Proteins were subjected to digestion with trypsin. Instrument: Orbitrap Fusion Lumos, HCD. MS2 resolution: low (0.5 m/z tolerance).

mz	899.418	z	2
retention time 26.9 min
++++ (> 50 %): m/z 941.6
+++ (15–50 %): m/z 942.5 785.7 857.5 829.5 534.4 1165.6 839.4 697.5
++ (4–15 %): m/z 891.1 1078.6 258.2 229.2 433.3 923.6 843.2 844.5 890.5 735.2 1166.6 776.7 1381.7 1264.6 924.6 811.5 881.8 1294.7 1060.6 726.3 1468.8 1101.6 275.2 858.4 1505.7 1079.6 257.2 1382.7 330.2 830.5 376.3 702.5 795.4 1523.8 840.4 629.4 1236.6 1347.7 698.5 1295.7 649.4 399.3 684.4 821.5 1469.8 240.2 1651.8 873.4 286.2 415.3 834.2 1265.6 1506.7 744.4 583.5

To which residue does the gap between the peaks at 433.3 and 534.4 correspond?
The gap amounts to 101.1; the matching residue is threonine (T) at residue mass 101.0.

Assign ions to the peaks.
941.6 y(8)+, 942.5 y(8)+ isotope, 785.7 y(14)++, 857.5 b(8)+, 829.5 a(8)+, 534.4 y(5)+, 1165.6 y(10)+, 839.4 b(8)-H2O+, 697.5 y(6)+, 1078.6 y(9)+, 258.2 y(2)-NH3+, 229.2 b(2)+, 433.3 y(4)+, 923.6 y(8)-H2O+, 843.2 y(15)++, 844.5 y(7)+, 890.5 precursor-H2O++, 735.2 y(13)++, 1166.6 y(10)+ isotope, 776.7 y(14)-H2O++, 1381.7 y(12)+, 1264.6 b(11)+, 924.6 y(8)-H2O+ isotope, 1294.7 y(11)+, 1060.6 y(9)-H2O+, 1468.8 y(13)+, 1101.6 b(10)+, 275.2 y(2)+, 858.4 b(8)+ isotope, 1505.7 b(14)-H2O+, 1079.6 y(9)+ isotope, 257.2 y(2)-H2O+, 1382.7 y(12)+ isotope, 330.2 b(3)+, 376.3 y(3)+, 702.5 b(7)-H2O+, 1523.8 b(14)+, 1236.6 a(11)+, 1347.7 b(12)-H2O+, 698.5 y(6)+ isotope, 1295.7 y(11)+ isotope, 399.3 b(4)-H2O+, 1469.8 y(13)+ isotope, 1651.8 b(15)+, 415.3 y(4)-H2O+, 1265.6 b(11)+ isotope, 583.5 y(10)++

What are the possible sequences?
LDTSSESHPFYTGTQK (prob. 0.99)

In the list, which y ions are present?
y2, y3, y4, y5, y6, y7, y8, y9, y10, y11, y12, y13, y14 and y15.

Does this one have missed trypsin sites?
No missed cleavages.